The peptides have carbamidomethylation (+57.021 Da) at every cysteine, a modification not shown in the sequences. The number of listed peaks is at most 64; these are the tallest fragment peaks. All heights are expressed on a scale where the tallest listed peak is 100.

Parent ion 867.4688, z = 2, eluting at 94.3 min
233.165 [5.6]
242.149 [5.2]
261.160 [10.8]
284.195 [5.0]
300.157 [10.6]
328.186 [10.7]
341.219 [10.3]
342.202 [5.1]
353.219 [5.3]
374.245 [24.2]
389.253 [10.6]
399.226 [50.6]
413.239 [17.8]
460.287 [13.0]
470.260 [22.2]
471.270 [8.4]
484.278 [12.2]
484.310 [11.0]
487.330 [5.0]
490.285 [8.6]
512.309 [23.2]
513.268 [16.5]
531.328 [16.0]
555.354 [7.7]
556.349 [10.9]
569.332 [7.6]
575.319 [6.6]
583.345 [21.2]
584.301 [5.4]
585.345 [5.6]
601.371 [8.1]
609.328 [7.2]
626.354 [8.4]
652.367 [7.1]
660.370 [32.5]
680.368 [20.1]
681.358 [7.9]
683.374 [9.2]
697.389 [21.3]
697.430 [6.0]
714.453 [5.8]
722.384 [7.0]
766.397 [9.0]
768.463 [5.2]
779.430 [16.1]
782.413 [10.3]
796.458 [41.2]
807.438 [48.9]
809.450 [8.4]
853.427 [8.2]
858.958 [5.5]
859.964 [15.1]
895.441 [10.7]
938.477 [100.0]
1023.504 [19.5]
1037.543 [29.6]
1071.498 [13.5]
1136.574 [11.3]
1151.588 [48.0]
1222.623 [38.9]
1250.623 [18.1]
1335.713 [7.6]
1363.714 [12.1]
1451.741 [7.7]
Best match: no peptide assigned
Observed mass: 1732.923 Da

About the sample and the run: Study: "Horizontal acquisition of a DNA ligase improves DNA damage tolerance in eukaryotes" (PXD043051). Species sampled: Adineta vaga. Proteolysis: trypsin. Run on timsTOF Pro.